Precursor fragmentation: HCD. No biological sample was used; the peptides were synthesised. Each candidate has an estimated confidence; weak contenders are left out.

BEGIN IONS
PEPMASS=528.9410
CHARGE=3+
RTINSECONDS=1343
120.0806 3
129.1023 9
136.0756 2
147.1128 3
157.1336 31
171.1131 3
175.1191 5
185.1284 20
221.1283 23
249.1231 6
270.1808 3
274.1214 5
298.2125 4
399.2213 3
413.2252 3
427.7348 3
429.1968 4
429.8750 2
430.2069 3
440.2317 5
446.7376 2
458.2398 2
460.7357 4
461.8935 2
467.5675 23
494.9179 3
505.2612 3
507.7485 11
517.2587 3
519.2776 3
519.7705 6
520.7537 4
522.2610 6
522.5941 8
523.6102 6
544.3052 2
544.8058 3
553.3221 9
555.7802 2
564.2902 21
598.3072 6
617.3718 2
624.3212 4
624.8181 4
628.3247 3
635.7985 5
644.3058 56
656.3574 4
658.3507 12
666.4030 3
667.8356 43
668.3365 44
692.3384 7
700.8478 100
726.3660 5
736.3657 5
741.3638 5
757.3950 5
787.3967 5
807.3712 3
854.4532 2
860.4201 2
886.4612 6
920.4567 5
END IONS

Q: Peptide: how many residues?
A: Residue count: 13.

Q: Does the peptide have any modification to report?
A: Yes. Reportable: carbamidomethylation on C4 and carbamidomethylation on C6.

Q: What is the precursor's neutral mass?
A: The m/z less the proton mass (1.00728), all multiplied by 3, is 1583.801 Da.

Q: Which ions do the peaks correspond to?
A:
175.1191 → y1
413.2252 → y3
598.3072 → y5
726.3660 → y6
854.4532 → y7
427.7348 → y7^2
507.7485 → y8^2
564.2902 → y9^2
644.3058 → y10^2
429.8750 → y10^3
700.8478 → y11^2
467.5675 → y11^3
757.3950 → y12^2
505.2612 → y12^3
185.1284 → b2
298.2125 → b3
458.2398 → b4
555.7802 → y9-NH3^2
635.7985 → y10-NH3^2
692.3384 → y11-NH3^2
440.2317 → b4-H2O
553.3221 → b5-H2O
157.1336 → a2
274.1214 → internal-LC(cam)
430.2069 → y10^3 13C

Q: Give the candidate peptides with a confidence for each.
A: AILC(cam)LC(cam)KQGQTHR (near certain)